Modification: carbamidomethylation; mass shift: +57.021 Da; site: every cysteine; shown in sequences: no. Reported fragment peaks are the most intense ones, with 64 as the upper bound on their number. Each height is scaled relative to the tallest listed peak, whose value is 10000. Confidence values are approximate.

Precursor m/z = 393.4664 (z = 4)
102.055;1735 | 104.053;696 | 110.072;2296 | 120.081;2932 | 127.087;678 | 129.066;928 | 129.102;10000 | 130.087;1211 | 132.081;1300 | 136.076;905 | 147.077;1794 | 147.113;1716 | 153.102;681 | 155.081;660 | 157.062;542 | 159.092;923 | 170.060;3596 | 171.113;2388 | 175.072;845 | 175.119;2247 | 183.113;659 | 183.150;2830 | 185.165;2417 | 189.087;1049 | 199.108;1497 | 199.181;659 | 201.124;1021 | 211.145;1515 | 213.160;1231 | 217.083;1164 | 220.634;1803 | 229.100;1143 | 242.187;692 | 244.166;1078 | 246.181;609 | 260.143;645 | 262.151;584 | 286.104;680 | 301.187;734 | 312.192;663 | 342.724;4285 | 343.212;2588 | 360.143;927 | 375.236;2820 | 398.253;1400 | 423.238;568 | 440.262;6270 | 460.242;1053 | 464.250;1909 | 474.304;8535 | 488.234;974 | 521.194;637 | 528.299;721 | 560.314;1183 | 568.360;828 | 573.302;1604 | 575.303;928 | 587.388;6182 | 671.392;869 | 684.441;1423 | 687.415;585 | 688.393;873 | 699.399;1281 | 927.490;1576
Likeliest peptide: SSEVLKPMMKPPAR
Probability: 0.99
Calculated mass: 1569.8371 Da; Mass error: -0.4 ppm; Matched intensity: 25%; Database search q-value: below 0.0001; Protein match: Peroxisomal multifunctional enzyme type 2 (DPMN_113046, A0A9D4KHP8); Protein positions: 485-498; Order taken from the database: E3-L5, P7-M8, P12-A13
Marked peaks:
* 102.06 = immonium E
* 104.05 = immonium M
* 147.08 = a2
* 157.06 = b2-H2O
* 175.07 = b2
* 175.12 = y1
* 220.63 = y4^2
* 286.10 = b3-H2O
* 343.21 = y3
* 360.14 = int PMM
* 423.24 = y4-NH3
* 440.26 = y4
* 464.25 = y8^2
* 488.23 = int KPMM
* 528.30 = y9^2
* 568.36 = y5
* 699.40 = y6
* 927.49 = y8

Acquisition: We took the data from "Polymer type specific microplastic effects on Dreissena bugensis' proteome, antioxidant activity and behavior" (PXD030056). This one is from Dreissena rostriformis bugensis. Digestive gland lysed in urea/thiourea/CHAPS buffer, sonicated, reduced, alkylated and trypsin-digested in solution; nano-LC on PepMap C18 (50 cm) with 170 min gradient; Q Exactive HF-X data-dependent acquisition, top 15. Experimental condition: material: digestive gland. For digestion, trypsin was used. Spectra were acquired on Q Exactive HF-X.